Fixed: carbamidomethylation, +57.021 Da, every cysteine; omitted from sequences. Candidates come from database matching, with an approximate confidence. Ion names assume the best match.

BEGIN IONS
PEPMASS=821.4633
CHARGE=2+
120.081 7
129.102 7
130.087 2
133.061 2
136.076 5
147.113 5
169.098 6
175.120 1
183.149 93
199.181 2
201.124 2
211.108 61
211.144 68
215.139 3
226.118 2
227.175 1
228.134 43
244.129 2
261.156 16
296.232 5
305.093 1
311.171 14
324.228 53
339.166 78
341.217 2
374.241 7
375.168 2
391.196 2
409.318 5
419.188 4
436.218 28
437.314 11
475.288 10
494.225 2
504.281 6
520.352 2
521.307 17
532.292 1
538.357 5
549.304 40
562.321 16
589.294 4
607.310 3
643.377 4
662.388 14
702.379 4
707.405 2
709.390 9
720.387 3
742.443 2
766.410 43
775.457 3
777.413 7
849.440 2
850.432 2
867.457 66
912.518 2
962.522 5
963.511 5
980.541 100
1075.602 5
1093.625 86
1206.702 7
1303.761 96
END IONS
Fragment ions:
y1 +K	147.113
y2 +N	261.156
y3 +L	374.241
y4 +T	475.288
y5 +S	562.321
y6 +F	709.390
y7 +G	766.410
y8 +T	867.457
y9 +L	980.541
y10 +I	1093.625
y11 +I	1206.702
y12 +P	1303.761
b2 +LD[-18.0106]	211.108
b3 +Q	339.166
b4 +P	436.218
b5 +I	549.304
b6 +I	662.388
y1-H2O	129.102
y1-NH3	130.087
y2-NH3	244.129
y8-H2O	849.440
y8-NH3	850.432
y9-H2O	962.522
y9-NH3	963.511
y12-H2O²⁺	643.377
y13-H2O²⁺	707.405
b4-NH3	419.188
a3	311.171
a5	521.307
internal PI-CO	183.149
internal II-CO	199.181
internal PI	211.144
internal LT	215.139
internal QP	226.118
internal II	227.175
internal LN	228.134
internal PII	324.228
internal PIIL	437.314
internal PIILT	538.357
F immonium	120.081
Best hit: LD[-18.0106]QPIILTGFSTLNK
Assignment confidence: 85%
Other possibilities: other - 15%
PTMs: dehydration on D2
Theoretical neutral mass: 1640.9138 Da
Precursor mass error: -1.0 ppm
Explained intensity: 93%
Bond coverage: 13 of 14
Residues the ladder does not order: L1-D2

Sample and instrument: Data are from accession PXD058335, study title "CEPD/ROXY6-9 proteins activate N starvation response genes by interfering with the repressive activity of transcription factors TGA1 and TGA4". Derived from Arabidopsis thaliana. Proximity labeling (TurboID) was used to identify proteins near the glutaredoxin-like protein ROXY9/CEPD in Arabidopsis roots, to understand how CEPDs activate nitrogen starvation response genes through TGA1/TGA4 transcription factors. Roots from UBQ10:HA2-TurboID-ROXY9 lines (cepd quadruple mutant background) and a UBQ10:HA2-TurboID control line, grown under full-nutrition or full-to-low nitrogen transfer regimes, were biotin-labeled in 4 independent experiments. The proteins were cleaved with trypsin. Mass spectrometer: Q Exactive HF. Peaks come from MaxQuant's processed lists, in which most multiply charged fragments are given as 1+.